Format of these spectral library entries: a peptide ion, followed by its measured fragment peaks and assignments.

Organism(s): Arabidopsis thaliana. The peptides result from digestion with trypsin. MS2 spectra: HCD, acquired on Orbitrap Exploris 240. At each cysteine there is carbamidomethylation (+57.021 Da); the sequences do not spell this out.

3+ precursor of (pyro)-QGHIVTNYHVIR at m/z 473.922
m/z 110.072 rel 765 ion H immonium
m/z 120.081 rel 396
m/z 121.078 rel 134
m/z 129.066 rel 238
m/z 129.103 rel 211
m/z 130.087 rel 83
m/z 136.076 rel 496 ion Y immonium
m/z 137.072 rel 84
m/z 146.093 rel 80
m/z 147.113 rel 117
m/z 157.134 rel 55
m/z 158.093 rel 56 ion y1-NH3
m/z 169.135 rel 53
m/z 173.129 rel 68
m/z 175.119 rel 395 ion y1
m/z 183.114 rel 96
m/z 185.165 rel 147
m/z 186.088 rel 135
m/z 200.140 rel 52
m/z 201.124 rel 58
m/z 213.161 rel 66
m/z 217.137 rel 56
m/z 257.125 rel 225
m/z 261.162 rel 48
m/z 262.670 rel 174 ion y4++
m/z 278.125 rel 127 ion a3
m/z 288.204 rel 133 ion y2
m/z 306.121 rel 332 ion b3
m/z 344.203 rel 49 ion y5++
m/z 387.273 rel 267 ion y3
m/z 391.208 rel 185 ion a4
m/z 399.634 rel 85
m/z 400.136 rel 116
m/z 401.288 rel 146
m/z 419.204 rel 141 ion b4
m/z 424.245 rel 94
m/z 426.257 rel 131
m/z 442.260 rel 135
m/z 451.746 rel 96 ion y7++
m/z 464.275 rel 49
m/z 477.778 rel 506
m/z 480.787 rel 61
m/z 501.283 rel 73 ion y8++
m/z 518.272 rel 104 ion b5
m/z 524.332 rel 240 ion y4
m/z 534.320 rel 1000
m/z 583.856 rel 838
m/z 601.309 rel 55 ion b6-H2O
m/z 613.369 rel 112
m/z 639.373 rel 134
m/z 647.884 rel 164
m/z 667.357 rel 78
m/z 667.884 rel 105
m/z 676.397 rel 282
m/z 687.401 rel 132 ion y5
m/z 702.376 rel 57
m/z 733.367 rel 61 ion b7
m/z 734.355 rel 50
m/z 766.421 rel 51
m/z 801.443 rel 102 ion y6
m/z 866.486 rel 50
m/z 896.424 rel 47 ion b8
m/z 902.488 rel 91 ion y7
m/z 937.518 rel 50
Conf.: very high, 99%

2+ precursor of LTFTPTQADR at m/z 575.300
m/z 120.081 rel 568 ion F immonium
m/z 125.108 rel 50
m/z 129.103 rel 126
m/z 136.076 rel 37
m/z 142.123 rel 146
m/z 143.117 rel 22
m/z 147.113 rel 29
m/z 152.108 rel 70
m/z 169.134 rel 50
m/z 171.114 rel 39 ion internal-TP-CO
m/z 175.120 rel 234 ion y1
m/z 176.106 rel 37
m/z 179.049 rel 26
m/z 185.165 rel 132
m/z 187.145 rel 369 ion a2
m/z 197.129 rel 120 ion b2-H2O
m/z 199.108 rel 32 ion internal-TP
m/z 200.140 rel 64
m/z 201.123 rel 24
m/z 213.161 rel 107
m/z 215.140 rel 279 ion b2
m/z 221.129 rel 233 ion internal-TF-CO
m/z 227.177 rel 21
m/z 231.114 rel 30 ion internal-TF-H2O
m/z 244.167 rel 34
m/z 249.124 rel 188 ion internal-TF
m/z 250.087 rel 24
m/z 270.184 rel 36
m/z 313.225 rel 40
m/z 326.244 rel 50
m/z 332.163 rel 31 ion internal-TFT-H2O
m/z 344.181 rel 230
m/z 344.677 rel 65
m/z 345.204 rel 21
m/z 350.172 rel 39 ion internal-TFT
m/z 361.185 rel 25 ion y3
m/z 385.694 rel 53 ion y7-H2O++
m/z 394.700 rel 51 ion y7++
m/z 459.229 rel 66 ion y8-H2O++
m/z 463.256 rel 40 ion b4
m/z 489.242 rel 35 ion y4
m/z 496.280 rel 21
m/z 509.752 rel 40 ion y9-H2O++
m/z 566.302 rel 23
m/z 590.290 rel 68 ion y5
m/z 595.346 rel 41
m/z 661.329 rel 47
m/z 669.333 rel 33 ion y6-H2O
m/z 670.321 rel 38 ion y6-NH3
m/z 687.344 rel 1000 ion y6
m/z 725.324 rel 75
m/z 744.362 rel 48
m/z 760.390 rel 28
m/z 788.393 rel 307 ion y7
m/z 824.393 rel 41
m/z 838.507 rel 81
m/z 873.483 rel 32
m/z 917.451 rel 42 ion y8-H2O
m/z 934.489 rel 33
m/z 935.463 rel 513 ion y8
m/z 937.478 rel 44
m/z 951.589 rel 25
m/z 1036.510 rel 133 ion y9
m/z 1046.494 rel 28
Conf.: very high, 99%

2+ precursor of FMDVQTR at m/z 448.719
m/z 110.072 rel 273
m/z 111.069 rel 49
m/z 112.065 rel 81
m/z 113.063 rel 63
m/z 120.081 rel 1000 ion F immonium
m/z 129.103 rel 454
m/z 130.087 rel 93
m/z 130.100 rel 76
m/z 131.097 rel 59
m/z 134.045 rel 238
m/z 136.076 rel 242
m/z 137.073 rel 47
m/z 143.118 rel 77
m/z 145.098 rel 44
m/z 146.095 rel 52
m/z 147.113 rel 148
m/z 158.095 rel 60 ion y1-NH3
m/z 166.062 rel 51
m/z 173.129 rel 68
m/z 175.119 rel 174 ion y1
m/z 185.166 rel 56
m/z 187.145 rel 96
m/z 188.119 rel 76
m/z 189.051 rel 62
m/z 199.182 rel 108
m/z 200.179 rel 45
m/z 201.125 rel 57
m/z 201.176 rel 48
m/z 203.118 rel 375
m/z 209.141 rel 46
m/z 213.052 rel 76
m/z 214.035 rel 90
m/z 220.110 rel 47
m/z 226.589 rel 99
m/z 228.135 rel 96
m/z 231.062 rel 154
m/z 237.136 rel 236
m/z 239.115 rel 44
m/z 248.089 rel 173
m/z 251.122 rel 199 ion a2
m/z 320.173 rel 62
m/z 327.215 rel 115
m/z 338.184 rel 165
m/z 344.018 rel 43
m/z 344.146 rel 65
m/z 419.241 rel 165
m/z 437.252 rel 245
m/z 465.245 rel 51
m/z 503.295 rel 85 ion y4
m/z 508.324 rel 87
m/z 518.309 rel 183
m/z 522.234 rel 51
m/z 536.320 rel 420
m/z 545.288 rel 51
m/z 550.330 rel 49
m/z 553.371 rel 66
m/z 609.298 rel 48
m/z 618.321 rel 356 ion y5
m/z 631.394 rel 81
m/z 649.403 rel 65
m/z 668.329 rel 46
m/z 669.326 rel 70
m/z 670.364 rel 133
m/z 749.362 rel 214 ion y6
Conf.: very high, 99%